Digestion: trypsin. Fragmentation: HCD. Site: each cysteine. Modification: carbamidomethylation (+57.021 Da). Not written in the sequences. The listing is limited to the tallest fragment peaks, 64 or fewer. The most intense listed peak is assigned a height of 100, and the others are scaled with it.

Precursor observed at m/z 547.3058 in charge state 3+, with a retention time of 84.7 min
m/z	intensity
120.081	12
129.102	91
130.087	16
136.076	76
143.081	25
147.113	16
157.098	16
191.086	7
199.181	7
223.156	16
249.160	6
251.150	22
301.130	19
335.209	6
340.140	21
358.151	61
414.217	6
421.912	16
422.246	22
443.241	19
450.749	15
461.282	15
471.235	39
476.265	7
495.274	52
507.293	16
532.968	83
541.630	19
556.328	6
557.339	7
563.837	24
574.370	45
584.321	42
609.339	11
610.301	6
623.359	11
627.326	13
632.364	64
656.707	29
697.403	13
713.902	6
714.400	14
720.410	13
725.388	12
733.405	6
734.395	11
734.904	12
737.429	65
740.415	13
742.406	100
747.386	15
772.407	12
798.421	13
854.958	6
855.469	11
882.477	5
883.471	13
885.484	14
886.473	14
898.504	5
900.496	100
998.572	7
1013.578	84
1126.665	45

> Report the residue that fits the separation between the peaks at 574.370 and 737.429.
Spacing 163.059 -> tyrosine (Y), residue mass 163.063.

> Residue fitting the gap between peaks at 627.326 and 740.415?
The step is 113.089; leucine or isoleucine (L/I) has residue mass 113.084 and matches it.

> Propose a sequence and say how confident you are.
(+43.01)-IGYHLLYYLRASK
Confidence: near certain
Alternatives: none in contention

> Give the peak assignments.
147.113 y1 | 461.282 y4 | 574.370 y5 | 737.429 y6 | 900.496 y7 | 450.749 y7++ | 1013.578 y8 | 507.293 y8++ | 1126.665 y9 | 563.837 y9++ | 632.364 y10++ | 421.912 y10+++ | 713.902 y11++ | 476.265 y11+++ | 742.406 y12++ | 495.274 y12+++ | 157.098 b1 | 627.326 b5 | 740.415 b6 | 130.087 y1-NH3 | 557.339 y5-NH3 | 720.410 y6-NH3 | 882.477 y7-H2O | 883.471 y7-NH3 | 623.359 y10-H2O++ | 733.405 y12-H2O++ | 443.241 b7-H2O++ | 129.102 a1 | 541.630 precursor-NH3+++ | 223.156 internal HL-CO | 251.150 internal HL | 301.130 internal YH | 358.151 internal GYH | 414.217 internal YHL | 471.235 internal GYHL | 136.076 Y immonium | 422.246 y10+++ 13C